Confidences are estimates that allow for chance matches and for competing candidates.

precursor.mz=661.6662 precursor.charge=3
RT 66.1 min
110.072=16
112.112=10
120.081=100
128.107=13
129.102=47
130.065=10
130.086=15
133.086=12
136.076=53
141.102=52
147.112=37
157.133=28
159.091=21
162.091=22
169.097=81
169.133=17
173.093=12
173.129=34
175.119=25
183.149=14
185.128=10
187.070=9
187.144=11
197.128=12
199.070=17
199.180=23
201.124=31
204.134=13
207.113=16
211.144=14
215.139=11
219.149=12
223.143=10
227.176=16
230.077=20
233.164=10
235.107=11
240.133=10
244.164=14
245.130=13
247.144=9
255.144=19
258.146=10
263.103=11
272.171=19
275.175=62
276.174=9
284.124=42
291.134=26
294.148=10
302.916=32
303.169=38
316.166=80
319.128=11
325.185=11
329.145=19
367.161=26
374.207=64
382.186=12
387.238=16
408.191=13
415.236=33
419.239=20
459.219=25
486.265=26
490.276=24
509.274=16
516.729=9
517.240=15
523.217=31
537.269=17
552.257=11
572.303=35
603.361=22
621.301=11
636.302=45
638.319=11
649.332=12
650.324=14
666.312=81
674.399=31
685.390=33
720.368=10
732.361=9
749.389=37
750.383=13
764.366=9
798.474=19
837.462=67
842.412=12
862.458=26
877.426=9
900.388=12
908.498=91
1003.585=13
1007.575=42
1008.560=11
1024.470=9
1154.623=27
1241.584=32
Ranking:
1. [Delta:H(2)C(2)]-LYAYEPADTALLLDNM[Oxidation]K, probability 0.90
Mods: an acetaldehyde adduct on the N-terminus and oxidation on M16
Theoretical neutral mass: 1981.9707 Da
Explained intensity: 32%
Bond coverage: 11 of 16
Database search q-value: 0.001
Neutral mass: 1981.977 Da
Residues the ladder does not order: L1-Y2, P6-A10
What each peak is:
- a1, 112.112
- y1-H2O, 129.102
- y1-NH3, 130.086
- Y immonium, 136.076
- y1, 147.112
- a2, 275.175
- internal-PAD, 284.124
- y2, 294.148
- b2, 303.169
- b3, 374.207
- y3, 408.191
- y4-CH4SO, 459.219
- a4, 509.274
- y4, 523.217
- b4, 537.269
- y5-CH4SO, 572.303
- y5, 636.302
- a5, 638.319
- b5, 666.312
- y6-CH4SO, 685.390
- y6-NH3, 732.361
- y6, 749.389
- y7-CH4SO, 798.474
- y7, 862.458

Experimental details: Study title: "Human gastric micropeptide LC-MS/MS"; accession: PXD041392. The material is from Homo sapiens. Digestion protease: trypsin. The mass spectrometer used was Orbitrap Fusion Lumos, with HCD as the fragmentation method.